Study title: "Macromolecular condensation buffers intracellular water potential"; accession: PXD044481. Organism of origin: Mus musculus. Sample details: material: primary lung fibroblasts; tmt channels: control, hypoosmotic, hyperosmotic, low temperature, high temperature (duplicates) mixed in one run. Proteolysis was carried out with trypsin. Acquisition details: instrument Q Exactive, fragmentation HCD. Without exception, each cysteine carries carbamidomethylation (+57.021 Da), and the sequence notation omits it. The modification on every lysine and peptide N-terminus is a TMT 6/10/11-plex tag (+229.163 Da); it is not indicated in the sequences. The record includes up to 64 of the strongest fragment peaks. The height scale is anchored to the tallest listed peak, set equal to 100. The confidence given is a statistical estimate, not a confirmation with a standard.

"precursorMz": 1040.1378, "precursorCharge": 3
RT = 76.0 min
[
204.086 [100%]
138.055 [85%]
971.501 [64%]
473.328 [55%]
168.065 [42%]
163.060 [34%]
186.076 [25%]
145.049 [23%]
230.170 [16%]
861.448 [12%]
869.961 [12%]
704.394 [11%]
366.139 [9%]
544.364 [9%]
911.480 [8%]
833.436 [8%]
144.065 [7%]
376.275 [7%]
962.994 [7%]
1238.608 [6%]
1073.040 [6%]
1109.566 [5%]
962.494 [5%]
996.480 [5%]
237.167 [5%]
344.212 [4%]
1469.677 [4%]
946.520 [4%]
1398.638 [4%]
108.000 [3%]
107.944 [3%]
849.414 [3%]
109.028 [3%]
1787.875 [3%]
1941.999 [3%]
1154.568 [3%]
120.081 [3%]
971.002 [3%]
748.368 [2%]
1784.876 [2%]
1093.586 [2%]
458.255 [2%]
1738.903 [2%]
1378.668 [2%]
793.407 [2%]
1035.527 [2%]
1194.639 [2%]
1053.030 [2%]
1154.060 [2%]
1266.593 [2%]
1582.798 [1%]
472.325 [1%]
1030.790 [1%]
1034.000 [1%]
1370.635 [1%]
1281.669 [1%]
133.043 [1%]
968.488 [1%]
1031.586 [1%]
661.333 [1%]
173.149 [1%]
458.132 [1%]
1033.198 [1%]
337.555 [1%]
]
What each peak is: -
Top hit: unidentified
Measured neutral mass: 3117.392 Da